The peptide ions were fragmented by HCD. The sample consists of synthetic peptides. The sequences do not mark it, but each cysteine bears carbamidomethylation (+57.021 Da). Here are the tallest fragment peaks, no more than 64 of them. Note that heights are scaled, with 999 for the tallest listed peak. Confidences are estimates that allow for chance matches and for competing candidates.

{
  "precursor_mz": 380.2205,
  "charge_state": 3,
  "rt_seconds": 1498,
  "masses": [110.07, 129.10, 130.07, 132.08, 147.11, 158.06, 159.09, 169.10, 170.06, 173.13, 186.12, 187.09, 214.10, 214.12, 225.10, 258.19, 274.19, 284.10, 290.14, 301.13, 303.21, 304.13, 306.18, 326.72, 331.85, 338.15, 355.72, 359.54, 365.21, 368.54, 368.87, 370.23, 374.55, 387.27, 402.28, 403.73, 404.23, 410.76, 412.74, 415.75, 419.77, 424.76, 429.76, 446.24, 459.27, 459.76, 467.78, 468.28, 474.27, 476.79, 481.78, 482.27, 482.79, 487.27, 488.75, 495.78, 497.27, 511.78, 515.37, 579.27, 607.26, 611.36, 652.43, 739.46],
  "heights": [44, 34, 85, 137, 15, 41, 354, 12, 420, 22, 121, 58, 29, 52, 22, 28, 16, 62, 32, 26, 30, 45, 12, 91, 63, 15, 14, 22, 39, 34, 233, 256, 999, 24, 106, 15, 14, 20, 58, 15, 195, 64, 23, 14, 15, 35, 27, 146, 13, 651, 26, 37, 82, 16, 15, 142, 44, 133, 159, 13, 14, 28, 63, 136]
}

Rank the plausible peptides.
WNVSHLVRK
Confidence: 99%

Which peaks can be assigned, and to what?
374.55 -> p-NH3+++; 476.79 -> y8++; 159.09 -> Imm-W; 370.23 -> y6++; 419.77 -> y7++; 515.37 -> y4; 468.28 -> y8-NH3++; 739.46 -> y6; 186.12 -> internal NV-CO; 402.28 -> y3; 326.72 -> y5++; 652.43 -> y5; 284.10 -> b2-NH3; 214.12 -> internal NV; 304.13 -> b5-NH3++; 110.07 -> Imm-H; 129.10 -> y1-H2O; 303.21 -> y2; 258.19 -> y4++; 467.78 -> y8-H2O++; 301.13 -> b2; 225.10 -> internal SH; 410.76 -> y7-H2O++; 147.11 -> y1; 607.26 -> b5-NH3

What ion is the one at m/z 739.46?
The peak at m/z 739.46 is the ion y6, which here means the last 6 residues (SHLVRK), charge 1+.

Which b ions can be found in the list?
b2.